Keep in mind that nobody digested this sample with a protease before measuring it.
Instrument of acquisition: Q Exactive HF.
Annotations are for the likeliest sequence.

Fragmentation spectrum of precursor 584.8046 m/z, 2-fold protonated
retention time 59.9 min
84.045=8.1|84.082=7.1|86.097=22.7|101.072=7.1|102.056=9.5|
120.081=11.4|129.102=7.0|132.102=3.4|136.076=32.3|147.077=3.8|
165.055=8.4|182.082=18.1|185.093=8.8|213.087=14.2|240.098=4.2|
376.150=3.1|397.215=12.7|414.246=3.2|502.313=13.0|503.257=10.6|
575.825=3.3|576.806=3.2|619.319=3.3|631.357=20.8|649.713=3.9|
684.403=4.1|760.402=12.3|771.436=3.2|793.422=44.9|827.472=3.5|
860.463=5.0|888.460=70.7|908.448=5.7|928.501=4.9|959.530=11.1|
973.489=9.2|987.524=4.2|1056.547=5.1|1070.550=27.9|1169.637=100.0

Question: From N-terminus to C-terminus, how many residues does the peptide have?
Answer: It has 9 residues.

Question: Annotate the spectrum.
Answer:
- 182.08: y1 +Y
- 502.31: b4
- 631.36: b5 +E
- 760.40: b6 +E
- 888.46: b7 +Q
- 987.52: b8 +V
- 860.46: a7
- 959.53: a8
- 84.05: imm. E-H2O
- 101.07: imm. Q
- 102.06: imm. E
- 120.08: imm. F
- 136.08: imm. Y

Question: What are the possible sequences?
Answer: RVFVEEQVY
Confidence: firm

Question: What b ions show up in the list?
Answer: b4, b5, b6, b7 and b8.

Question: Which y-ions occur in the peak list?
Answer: y1.

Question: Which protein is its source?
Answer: Retinaldehyde dehydrogenase 3 (ALDH1A3, P47895), residues 319 to 327.